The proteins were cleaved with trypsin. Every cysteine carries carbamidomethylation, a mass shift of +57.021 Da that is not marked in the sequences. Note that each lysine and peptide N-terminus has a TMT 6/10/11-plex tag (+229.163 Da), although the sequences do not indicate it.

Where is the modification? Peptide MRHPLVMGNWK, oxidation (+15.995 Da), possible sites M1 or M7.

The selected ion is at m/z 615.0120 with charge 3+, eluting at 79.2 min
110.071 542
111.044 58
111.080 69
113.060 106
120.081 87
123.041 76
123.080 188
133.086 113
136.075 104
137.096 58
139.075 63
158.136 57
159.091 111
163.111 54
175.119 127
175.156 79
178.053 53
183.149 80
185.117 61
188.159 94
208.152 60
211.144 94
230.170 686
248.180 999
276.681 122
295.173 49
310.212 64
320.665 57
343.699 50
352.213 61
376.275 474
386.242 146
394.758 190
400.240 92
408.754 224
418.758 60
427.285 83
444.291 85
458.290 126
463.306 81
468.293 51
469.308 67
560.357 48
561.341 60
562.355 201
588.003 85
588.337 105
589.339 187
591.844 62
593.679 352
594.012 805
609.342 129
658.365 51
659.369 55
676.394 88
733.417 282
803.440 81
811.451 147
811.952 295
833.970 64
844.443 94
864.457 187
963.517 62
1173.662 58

Localized to M1: M[Oxidation]RHPLVMGNWK. The ion evidence from y5 at 864.457, y6 at 963.517 and y8 at 1173.662 matches a modified M1 and not a modification on M7.

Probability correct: 99%
Explained peaks:
110.071 imm. H
159.091 imm. W
230.170 cleaved tag
310.212 internal PLV
376.275 y1
469.308 b2-64
562.355 y2
593.679 p-64^3+
659.369 y3-17
676.394 y3
733.417 y4
864.457 y5
963.517 y6
1173.662 y8